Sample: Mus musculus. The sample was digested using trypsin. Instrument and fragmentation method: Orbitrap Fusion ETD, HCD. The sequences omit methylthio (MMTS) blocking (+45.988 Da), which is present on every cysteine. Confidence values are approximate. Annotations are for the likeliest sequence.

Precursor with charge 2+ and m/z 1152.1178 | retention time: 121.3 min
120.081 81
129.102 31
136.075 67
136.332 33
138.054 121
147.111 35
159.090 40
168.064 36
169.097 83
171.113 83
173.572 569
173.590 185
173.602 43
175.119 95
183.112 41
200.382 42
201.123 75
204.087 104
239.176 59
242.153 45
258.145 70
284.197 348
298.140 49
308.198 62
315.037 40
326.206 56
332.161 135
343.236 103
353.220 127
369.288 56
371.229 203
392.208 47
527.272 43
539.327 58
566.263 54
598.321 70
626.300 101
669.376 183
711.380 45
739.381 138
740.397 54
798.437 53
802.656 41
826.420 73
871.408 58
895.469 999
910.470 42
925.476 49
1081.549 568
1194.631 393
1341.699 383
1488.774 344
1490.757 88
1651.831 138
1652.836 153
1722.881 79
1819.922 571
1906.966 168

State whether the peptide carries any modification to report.
Negative.

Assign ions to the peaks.
F immonium = 120.08; Y immonium = 136.08; W immonium = 159.09; internal PA = 169.10; b2 = 171.11; y1 = 175.12; internal IS-H2O = 183.11; internal IS = 201.12; b3 = 284.20; internal PEA = 298.14; internal PAY = 332.16; internal GIIS = 371.23; internal PAYFF = 626.30; y5 = 669.38; internal PAYFFL = 739.38; y12^2 = 826.42; y7 = 895.47; y14^2 = 910.47; y8 = 1081.55; y9 = 1194.63; y10 = 1341.70; y11 = 1488.77; y12 = 1651.83; y12 isotope = 1652.84; y13 = 1722.88; y14 = 1819.92; y15 = 1906.97

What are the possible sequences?
LGIISPAYFFLWPEAFLYR
Est. probability: 99%
Close rivals: none